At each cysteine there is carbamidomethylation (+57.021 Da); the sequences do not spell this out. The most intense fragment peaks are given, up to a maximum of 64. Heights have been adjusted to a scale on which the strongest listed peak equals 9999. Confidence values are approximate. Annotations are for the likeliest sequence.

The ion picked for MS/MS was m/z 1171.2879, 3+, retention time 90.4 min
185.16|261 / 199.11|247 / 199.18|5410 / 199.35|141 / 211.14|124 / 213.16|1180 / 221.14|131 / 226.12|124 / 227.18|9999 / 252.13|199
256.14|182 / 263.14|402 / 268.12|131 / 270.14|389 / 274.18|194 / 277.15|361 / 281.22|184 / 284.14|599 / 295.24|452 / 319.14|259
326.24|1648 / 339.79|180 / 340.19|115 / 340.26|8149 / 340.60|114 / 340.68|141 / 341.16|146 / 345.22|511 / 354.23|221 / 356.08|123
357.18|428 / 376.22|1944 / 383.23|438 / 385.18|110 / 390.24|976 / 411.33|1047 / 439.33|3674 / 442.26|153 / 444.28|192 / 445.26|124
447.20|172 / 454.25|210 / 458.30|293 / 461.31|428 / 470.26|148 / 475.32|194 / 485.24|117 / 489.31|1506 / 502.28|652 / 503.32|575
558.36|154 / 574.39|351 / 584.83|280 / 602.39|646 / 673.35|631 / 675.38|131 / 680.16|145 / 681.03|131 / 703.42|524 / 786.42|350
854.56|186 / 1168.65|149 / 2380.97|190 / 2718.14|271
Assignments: 274.18 (y2 +VR) | 502.28 (y4 +PM) | 673.35 (y6 +GN) | 786.42 (y7 +L) | 1168.65 (y11) | 584.83 (y11²⁺) | 227.18 (b2 +LL) | 340.26 (b3 +I) | 439.33 (b4 +V) | 602.39 (b5 +Y) | 485.24 (y4-NH3) | 199.18 (a2) | 411.33 (a4) | 574.39 (a5) | 185.16 (IV-CO internal) | 199.11 (PT internal) | 213.16 (IV internal) | 263.14 (VY internal) | 270.14 (PTA internal) | 284.14 (PW internal) | 319.14 (FGN internal) | 326.24 (LIV internal) | 357.18 (SPTA internal) | 376.22 (IVY internal) | 383.23 (PTAI internal) | 447.20 (YPW internal) | 489.31 (LIVY internal)
Possible sequences:
1. LLIVYPWTQRFFSSFGNLSSPTAILGNPMVR, probability 90%
PTMs: none
Elemental formula: C165H251N41O42S
Bonds covered: 9 of 30
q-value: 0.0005
Measured neutral mass: 3510.842 Da

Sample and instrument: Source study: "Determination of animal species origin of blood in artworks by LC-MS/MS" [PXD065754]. Experimental condition: extract: tryptic peptide digest. Protein digestion was performed with trypsin. Source instrument: timsTOF HT.